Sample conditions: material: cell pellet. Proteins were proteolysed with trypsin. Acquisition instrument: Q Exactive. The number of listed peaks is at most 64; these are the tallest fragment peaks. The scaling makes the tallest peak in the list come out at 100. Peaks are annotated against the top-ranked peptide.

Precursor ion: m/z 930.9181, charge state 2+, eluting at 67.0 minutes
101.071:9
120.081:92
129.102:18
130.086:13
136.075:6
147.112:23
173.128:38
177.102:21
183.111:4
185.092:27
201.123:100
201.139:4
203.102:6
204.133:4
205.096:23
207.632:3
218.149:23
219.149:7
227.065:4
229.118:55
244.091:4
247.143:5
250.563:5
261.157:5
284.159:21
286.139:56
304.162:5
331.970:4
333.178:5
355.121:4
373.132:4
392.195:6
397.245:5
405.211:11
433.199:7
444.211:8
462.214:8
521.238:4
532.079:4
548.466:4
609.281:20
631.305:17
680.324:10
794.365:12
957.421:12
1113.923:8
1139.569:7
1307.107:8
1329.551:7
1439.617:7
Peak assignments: 101.071 is imm. Q; 120.081 is imm. F; 129.102 is y1-H2O; 130.086 is y1-NH3; 136.075 is imm. Y; 147.112 is y1; 177.102 is int(GF-CO); 201.123 is a2; 205.096 is int(GF); 218.149 is y2; 219.149 is int(FV-CO); 229.118 is b2; 244.091 is int(DQ); 247.143 is int(FV); 286.139 is b3; 304.162 is int(GFV); 333.178 is y3; 355.121 is int(EDQ-H2O); 373.132 is int(EDQ); 444.211 is y4-H2O; 462.214 is y4; 609.281 is y5; 680.324 is y6; 794.365 is y7; 957.421 is y8; 1329.551 is y11
Suggested sequence: DIGFVEDQYNAFEDAK [high]
Elemental formula: C83H117N19O30
Precursor error: +0.1 ppm
Cleavages seen: 11 of 15
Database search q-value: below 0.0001
Source protein: Methyl-accepting chemotaxis protein (HMPREF9195_02195, A0AA87NPN1)
Position in protein: 214-229
Order taken from the database: D1-I2, F4-V5, E6-Q8